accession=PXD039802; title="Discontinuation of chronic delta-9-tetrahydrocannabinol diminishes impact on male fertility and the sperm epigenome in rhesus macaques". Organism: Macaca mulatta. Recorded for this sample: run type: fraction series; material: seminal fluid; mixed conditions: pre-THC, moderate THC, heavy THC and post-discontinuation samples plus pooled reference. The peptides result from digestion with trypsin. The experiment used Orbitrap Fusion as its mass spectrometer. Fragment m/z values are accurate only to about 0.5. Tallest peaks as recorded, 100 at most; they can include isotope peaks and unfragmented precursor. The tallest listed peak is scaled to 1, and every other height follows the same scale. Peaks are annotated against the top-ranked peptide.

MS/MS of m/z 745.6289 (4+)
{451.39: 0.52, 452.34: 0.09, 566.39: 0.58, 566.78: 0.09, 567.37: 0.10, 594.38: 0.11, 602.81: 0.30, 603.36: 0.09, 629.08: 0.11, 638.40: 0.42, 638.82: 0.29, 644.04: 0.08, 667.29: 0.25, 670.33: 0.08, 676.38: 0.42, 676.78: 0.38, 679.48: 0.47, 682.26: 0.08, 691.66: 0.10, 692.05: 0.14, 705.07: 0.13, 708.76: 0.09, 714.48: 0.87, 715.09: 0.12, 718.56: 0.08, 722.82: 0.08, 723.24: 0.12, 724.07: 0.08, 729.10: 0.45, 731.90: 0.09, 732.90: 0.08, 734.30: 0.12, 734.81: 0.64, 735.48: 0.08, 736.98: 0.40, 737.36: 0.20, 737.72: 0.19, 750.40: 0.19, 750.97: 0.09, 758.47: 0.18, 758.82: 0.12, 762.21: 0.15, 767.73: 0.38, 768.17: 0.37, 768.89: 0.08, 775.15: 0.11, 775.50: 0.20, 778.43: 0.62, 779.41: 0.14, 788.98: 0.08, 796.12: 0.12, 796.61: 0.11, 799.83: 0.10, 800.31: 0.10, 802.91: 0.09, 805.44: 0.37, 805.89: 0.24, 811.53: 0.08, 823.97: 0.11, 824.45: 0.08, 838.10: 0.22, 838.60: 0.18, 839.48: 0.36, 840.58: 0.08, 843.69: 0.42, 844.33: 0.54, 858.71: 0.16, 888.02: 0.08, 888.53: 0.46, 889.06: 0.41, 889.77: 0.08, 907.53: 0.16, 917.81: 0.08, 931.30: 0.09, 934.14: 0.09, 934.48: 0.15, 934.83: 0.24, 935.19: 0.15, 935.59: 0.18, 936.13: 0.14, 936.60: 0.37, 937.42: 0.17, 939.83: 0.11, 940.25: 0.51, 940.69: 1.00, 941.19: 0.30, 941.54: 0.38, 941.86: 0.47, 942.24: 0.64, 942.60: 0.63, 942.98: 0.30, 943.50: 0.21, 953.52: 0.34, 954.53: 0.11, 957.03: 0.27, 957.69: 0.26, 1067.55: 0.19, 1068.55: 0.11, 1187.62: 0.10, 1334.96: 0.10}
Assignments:
- y1, 451.39
- y1 isotope, 452.34
- y2, 566.39
- y10³⁺ or b10³⁺, 638.40
- y8²⁺, 667.29
- y3, 679.48
- b12³⁺, 714.48
- y12³⁺, 734.81
- b7²⁺ or a4, 750.40
- b4, 778.43
- b4 isotope, 779.41
- b8²⁺, 823.97
- y4, 839.48
- y4 isotope, 840.58
- b9²⁺, 888.53
- b5, 907.53
- y5, 953.52
- y5 isotope, 954.53
- b10²⁺ or y10²⁺, 957.03
- y6 or b6, 1067.55
- y7-NH3, 1187.62
Top candidate: (+304.21)-TWADEC(+57.02)K(+304.21)FEHNNC(+57.02)LDK(+304.21) - very high
PTMs: a TMTpro tag on the N-terminus, carbamidomethylation on C6, a TMTpro tag on K7, carbamidomethylation on C13 and a TMTpro tag on K16; Chemical formula: C111[13C]21H202N28[15N]6O39S2; Monoisotopic mass: 2978.4836 Da; Precursor mass error: +1.0 ppm; Cleavages seen: 9 of 15; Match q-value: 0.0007; Order not shown by the fragments: T1-D4, C6-F8, H10-N11